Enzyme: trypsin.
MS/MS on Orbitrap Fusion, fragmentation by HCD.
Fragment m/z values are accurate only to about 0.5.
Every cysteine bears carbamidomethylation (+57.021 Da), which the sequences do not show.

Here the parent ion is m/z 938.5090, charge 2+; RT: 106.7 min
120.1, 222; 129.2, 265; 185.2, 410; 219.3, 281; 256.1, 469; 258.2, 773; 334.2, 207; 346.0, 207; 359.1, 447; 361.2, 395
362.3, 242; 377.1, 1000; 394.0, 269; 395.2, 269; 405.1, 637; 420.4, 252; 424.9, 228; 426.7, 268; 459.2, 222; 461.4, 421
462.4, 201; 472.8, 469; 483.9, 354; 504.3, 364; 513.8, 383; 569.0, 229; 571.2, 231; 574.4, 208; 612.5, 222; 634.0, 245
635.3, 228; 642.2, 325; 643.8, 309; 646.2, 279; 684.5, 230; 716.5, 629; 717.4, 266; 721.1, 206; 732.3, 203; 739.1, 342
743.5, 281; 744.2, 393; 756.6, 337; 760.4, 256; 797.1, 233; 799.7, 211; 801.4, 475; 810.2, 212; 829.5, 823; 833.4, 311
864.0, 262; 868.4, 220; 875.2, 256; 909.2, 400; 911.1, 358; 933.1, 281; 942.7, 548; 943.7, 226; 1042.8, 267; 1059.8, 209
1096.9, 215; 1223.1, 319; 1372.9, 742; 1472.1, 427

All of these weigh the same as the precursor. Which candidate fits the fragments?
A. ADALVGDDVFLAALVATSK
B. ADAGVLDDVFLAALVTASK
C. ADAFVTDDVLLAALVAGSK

ADAFVTDDVLLAALVAGSK, labeled C. Looking at matched b and y ions, we get 4 for A, 5 for B and 12 for C.

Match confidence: 0.99
Annotation:
- F immonium, 120.1
- y1-H2O, 129.2
- b3, 258.2
- b4, 405.1
- y5, 461.4
- b5, 504.3
- y6, 574.4
- y8, 716.5
- y8 M+1, 717.4
- y16²⁺, 810.2
- y9, 829.5
- y10, 942.7
- y10 M+1, 943.7
- y14, 1372.9
- y15, 1472.1